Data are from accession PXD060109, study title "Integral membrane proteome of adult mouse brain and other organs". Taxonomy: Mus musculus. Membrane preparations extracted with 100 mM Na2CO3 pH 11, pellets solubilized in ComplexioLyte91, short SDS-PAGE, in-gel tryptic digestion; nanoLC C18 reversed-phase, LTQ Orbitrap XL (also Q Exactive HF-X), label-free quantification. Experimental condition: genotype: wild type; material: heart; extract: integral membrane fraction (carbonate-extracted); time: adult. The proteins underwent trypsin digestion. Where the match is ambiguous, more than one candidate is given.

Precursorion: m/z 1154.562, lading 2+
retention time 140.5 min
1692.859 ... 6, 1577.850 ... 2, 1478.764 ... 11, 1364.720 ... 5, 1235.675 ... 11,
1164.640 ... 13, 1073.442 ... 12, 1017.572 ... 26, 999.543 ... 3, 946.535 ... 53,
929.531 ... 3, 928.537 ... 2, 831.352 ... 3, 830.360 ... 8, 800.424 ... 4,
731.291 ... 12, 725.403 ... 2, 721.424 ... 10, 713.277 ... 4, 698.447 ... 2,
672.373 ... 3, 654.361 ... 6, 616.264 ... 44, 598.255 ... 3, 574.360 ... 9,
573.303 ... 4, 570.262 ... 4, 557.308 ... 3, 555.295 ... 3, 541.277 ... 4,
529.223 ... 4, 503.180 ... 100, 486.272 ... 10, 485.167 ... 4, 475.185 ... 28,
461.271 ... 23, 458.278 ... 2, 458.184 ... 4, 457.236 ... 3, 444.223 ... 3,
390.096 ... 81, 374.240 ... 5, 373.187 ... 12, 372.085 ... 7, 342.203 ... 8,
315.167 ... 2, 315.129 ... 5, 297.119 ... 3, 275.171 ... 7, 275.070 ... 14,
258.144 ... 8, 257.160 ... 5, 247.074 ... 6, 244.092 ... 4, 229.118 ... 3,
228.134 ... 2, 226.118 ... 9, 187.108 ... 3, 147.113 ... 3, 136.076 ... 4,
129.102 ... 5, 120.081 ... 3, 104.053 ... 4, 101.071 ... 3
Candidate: [Formyl]-DMDLIDVNEAFAPQFLSVQK
Match confidence: 85%
Formula: C103H158N24O34S
Calculated monoisotopic mass: 2307.1093 Da
Explained intensity: 92%
Backbone bonds with an ion: 17 of 19
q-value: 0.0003
From protein: 3-ketoacyl-CoA thiolase, mitochondrial (Acaa2, Q8BWT1)
Protein positions: 313-332
Observed mass: 2307.109 Da
Order not fixed by the main ion series: D1-M2, P13-Q14
Peaks accounted for: 147.113 y1+; 275.171 y2+; 374.240 y3+; 461.271 y4+; 574.360 y5+; 721.424 y6+; 946.535 y8+; 1017.572 y9+; 1164.640 y10+; 1235.675 y11+; 1364.720 y12+; 1478.764 y13+; 1692.859 y15+; 275.070 b2+; 390.096 b3+; 503.180 b4+; 616.264 b5+; 731.291 b6+; 830.360 b7+; 1073.442 b9+; 129.102 y1-H2O+; 257.160 y2-H2O+; 258.144 y2-NH3+; 372.085 b3-H2O+; 485.167 b4-H2O+; 598.255 b5-H2O+; 713.277 b6-H2O+; 247.074 a2+; 475.185 a4+; 187.108 SV internal; 226.118 PQ internal; 228.134 VQ internal; 229.118 DL internal; 244.092 NE internal; 297.119 NEA-H2O internal; 315.129 NEA internal; 315.167 SVQ internal; 342.203 DLI internal; 373.187 PQF internal; 444.223 FAPQ internal; 458.184 DVNE internal; 486.272 PQFL internal; 573.303 PQFLS internal; 672.373 PQFLSV internal; 101.071 imm. Q; 104.053 imm. M; 120.081 imm. F